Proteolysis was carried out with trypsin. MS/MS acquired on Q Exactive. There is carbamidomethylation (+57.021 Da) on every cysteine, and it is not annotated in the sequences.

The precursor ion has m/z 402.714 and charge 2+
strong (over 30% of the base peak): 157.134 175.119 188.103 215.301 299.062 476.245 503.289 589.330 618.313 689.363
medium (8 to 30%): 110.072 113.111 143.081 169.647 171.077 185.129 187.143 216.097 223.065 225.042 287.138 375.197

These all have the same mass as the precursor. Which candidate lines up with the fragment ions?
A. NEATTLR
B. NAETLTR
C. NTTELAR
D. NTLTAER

D, peptide NTLTAER. A count of matched b and y ions gives 1 for A, 1 for B, 3 for C and 5 for D.

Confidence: 99%
Interpreted peaks: 175.119 (y1), 375.197 (y3), 476.245 (y4), 589.330 (y5), 216.097 (b2), 287.138 (y2-NH3), 188.103 (a2)